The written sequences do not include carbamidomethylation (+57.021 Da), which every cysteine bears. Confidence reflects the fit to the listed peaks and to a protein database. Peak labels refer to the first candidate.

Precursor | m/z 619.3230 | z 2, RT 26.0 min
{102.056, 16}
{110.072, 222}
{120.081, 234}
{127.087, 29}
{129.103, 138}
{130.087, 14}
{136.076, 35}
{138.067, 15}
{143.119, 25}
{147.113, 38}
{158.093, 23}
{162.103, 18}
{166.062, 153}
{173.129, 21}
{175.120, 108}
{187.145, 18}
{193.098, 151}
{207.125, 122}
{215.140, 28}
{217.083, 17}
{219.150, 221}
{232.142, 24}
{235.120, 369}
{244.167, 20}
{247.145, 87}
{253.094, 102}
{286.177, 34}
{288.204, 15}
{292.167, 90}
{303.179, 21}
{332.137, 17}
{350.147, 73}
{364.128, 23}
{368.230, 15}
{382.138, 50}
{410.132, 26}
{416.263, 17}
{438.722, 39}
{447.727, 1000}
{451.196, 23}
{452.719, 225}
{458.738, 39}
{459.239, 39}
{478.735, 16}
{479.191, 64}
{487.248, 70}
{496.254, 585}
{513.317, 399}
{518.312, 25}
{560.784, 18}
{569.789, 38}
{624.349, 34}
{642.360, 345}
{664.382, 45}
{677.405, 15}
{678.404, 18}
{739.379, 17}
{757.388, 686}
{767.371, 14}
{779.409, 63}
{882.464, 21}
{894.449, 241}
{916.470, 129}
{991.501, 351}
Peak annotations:
175.120	y1+
232.142	y2+
303.179	y3+
416.263	y4+
513.317	y5+
642.360	y6+
757.388	y7+
894.449	y8+
447.727	y8++
991.501	y9+
496.254	y9++
569.789	y10++
247.145	b2+
158.093	y1-NH3+
624.349	y6-H2O+
739.379	y7-H2O+
438.722	y8-H2O++
487.248	y9-H2O++
560.784	y10-H2O++
219.150	a2+
207.125	int(PH-CO)
235.120	int(PH)
253.094	int(HD)
350.147	int(PHD)
364.128	int(HDE-H2O)
382.138	int(HDE)
479.191	int(PHDE)
102.056	E immonium
110.072	H immonium
120.081	F immonium
Sequences that fit:
1. VFPHDEPLAGR | 0.99
Modified residues: none
Formula: C56H84N16O16
Theoretical neutral mass: 1236.6251 Da
Precursor error: +5.1 ppm
Explained intensity: 78%
Protein: Sarcosine dehydrogenase, mitochondrial (SARDH, Q9UL12)
Protein positions: 471-481
Taxon: Homo sapiens
Precursor neutral mass: 1236.631 Da
Order taken from the database: none

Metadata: Sample: Homo sapiens. Recorded for this sample: clinical group: histologically normal; time: adult; material: liver; extract: basic reversed-phase peptide fractionation; method: basic reversed-phase fractionation, LTQ Orbitrap Velos; fraction: 03. The fragments were produced by HCD.